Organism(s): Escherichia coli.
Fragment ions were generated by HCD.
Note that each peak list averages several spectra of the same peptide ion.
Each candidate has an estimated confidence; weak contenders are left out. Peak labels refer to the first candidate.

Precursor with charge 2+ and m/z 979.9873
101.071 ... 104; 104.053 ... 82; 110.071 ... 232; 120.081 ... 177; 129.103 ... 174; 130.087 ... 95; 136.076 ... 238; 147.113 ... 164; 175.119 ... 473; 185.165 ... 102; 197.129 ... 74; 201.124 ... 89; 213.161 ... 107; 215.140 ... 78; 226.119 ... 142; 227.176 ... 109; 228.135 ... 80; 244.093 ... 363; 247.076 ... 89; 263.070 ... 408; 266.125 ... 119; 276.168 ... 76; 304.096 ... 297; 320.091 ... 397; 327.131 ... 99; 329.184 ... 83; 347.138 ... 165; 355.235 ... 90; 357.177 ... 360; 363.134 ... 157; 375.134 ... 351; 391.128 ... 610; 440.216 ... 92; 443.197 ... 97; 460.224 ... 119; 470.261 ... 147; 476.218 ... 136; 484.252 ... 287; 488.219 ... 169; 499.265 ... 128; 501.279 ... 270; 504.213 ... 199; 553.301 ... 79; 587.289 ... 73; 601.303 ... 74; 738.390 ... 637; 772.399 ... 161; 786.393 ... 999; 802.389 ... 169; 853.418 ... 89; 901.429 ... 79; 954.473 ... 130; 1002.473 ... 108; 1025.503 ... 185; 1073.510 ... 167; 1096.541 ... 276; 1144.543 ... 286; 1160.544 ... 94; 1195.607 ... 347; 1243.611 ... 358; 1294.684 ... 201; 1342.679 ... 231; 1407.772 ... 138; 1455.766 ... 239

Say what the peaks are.
y1 +R = 175.119; y2 +T = 276.168; y4 +PQ = 501.279; y7 +GPM = 786.393; y8 +D = 901.429; y9 +T = 1002.473; y10 +A = 1073.510; y11 +A = 1144.543; y12 +V = 1243.611; y13 +V = 1342.679; y14 +L = 1455.766; b2 +M(+15.99)D = 263.070; b3 +G = 320.091; b4 +A = 391.128; b5 +I = 504.213; y4-NH3 = 484.252; b4-CH4SO = 327.131; b5-CH4SO = 440.216; b6-CH4SO = 553.301; a4 = 363.134; a5 = 476.218; int LV-CO = 185.165; int LV = 213.161; int PQ = 226.119; int IL = 227.176; int DGA = 244.093; int GAIL = 355.235; int DGAI = 357.177; Q immonium = 101.071; M immonium = 104.053

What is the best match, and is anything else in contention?
M(+15.99)DGAILVVAATDGPMPQTR
Probability correct: 0.99

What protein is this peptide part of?
Elongation factor Tu 2 (tufB, P0CE48), residues 99 to 117; the same sequence is also encoded elsewhere (other genes: 1).